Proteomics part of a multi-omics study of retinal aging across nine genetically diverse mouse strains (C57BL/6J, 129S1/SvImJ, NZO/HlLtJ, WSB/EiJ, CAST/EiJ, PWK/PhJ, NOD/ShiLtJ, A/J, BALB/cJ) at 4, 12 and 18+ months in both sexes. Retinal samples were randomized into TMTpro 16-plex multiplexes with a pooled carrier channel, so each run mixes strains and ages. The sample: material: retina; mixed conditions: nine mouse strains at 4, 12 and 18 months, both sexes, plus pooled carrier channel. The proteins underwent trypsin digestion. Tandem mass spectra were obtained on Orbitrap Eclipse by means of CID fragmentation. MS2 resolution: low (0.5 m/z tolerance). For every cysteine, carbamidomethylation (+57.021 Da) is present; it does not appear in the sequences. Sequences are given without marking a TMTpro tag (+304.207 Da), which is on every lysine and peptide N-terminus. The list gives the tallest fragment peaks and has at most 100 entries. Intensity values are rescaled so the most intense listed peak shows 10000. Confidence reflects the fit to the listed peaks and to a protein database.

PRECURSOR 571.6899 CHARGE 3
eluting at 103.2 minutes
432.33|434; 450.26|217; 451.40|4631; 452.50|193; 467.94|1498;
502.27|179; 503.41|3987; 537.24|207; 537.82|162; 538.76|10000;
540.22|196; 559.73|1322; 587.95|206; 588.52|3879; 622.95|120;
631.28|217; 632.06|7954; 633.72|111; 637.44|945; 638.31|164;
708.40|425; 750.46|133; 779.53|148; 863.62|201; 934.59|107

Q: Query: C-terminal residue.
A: That is lysine (K).

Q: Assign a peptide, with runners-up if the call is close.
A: FLAGGIAAAVSK (confident)

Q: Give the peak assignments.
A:
| m/z | ion |
|---|---|
| 538.76 | b9^2 |
| 632.06 | b11^2 |
| 451.40 | y1 |
| 503.41 | b8^2 |
| 588.52 | b10^2 |
| 467.94 | b7^2 |
| 637.44 | y3 |
| 432.33 | b6^2 |
| 708.40 | y4 |
| 631.28 | y11^2 |
| 863.62 | b6 |
| 452.50 | y1+i |
| 638.31 | y3+i |
| 779.53 | y5 |
| 750.46 | b5 |
| 934.59 | b7 |

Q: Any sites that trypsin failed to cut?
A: There are none.

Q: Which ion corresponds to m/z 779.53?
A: What appears at m/z 779.53 is y5, namely the last 5 residues (AAVSK), charge 1+.